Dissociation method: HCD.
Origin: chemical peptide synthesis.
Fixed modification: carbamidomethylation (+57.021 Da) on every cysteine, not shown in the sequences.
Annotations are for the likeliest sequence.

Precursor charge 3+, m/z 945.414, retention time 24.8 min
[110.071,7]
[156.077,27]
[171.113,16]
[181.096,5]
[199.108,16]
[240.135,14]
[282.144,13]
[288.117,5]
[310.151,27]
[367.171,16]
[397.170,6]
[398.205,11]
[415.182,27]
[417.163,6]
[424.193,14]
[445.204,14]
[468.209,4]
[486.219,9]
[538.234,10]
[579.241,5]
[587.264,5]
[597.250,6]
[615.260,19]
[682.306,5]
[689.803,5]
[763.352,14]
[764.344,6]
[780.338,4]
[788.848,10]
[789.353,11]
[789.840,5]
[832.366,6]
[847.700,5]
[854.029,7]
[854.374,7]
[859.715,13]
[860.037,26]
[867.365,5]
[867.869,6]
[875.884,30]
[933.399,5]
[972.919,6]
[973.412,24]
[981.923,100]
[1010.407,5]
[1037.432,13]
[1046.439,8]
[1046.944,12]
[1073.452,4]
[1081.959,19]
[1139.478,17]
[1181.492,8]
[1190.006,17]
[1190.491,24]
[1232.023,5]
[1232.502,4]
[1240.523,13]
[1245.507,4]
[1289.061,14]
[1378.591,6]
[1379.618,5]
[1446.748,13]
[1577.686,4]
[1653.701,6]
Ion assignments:
y1	156.077
y3	310.151
y4	367.171
y5	424.193
y6	538.234
y8	763.352
y10	1010.407
y13	1378.591
y13 2+	689.803
y15 2+	788.848
y16 2+	832.366
y17 2+	875.884
y18 2+	933.399
y19 2+	981.923
y20 2+	1046.439
y21 2+	1081.959
y22 2+	1139.478
y23 2+	1190.006
y24 2+	1240.523
y25 2+	1289.061
y15-NH3 2+	780.338
y17-NH3 2+	867.365
y19-H2O 2+	972.919
y19-NH3 2+	973.412
y20-H2O 2+	1037.432
y21-NH3 2+	1073.452
y23-NH3 2+	1181.492
y24-NH3 2+	1232.023
b3-H2O	240.135
internal PT-CO	171.113
internal PT-H2O	181.096
internal PT	199.108
internal TDA	288.117
internal PTTD	415.182
internal TDAE	417.163
internal PTTDA	486.219
internal PTTDAE	615.260
H immonium	110.071
y15 2+ 13C	789.353
y17-NH3 2+ 13C	867.869
y20 2+ 13C	1046.944
Best match: GSLPTTDAEPDSSPTPRDCSPQNGGPGH
How sure: very strong
Modifications: only the fixed ones | Monoisotopic mass: 2833.2209 Da | Precursor neutral mass: 2833.220 Da | Residues the ladder does not order: G1-L3, P14-T15, P16-D18, C19-S20, P21-Q22, P26-G27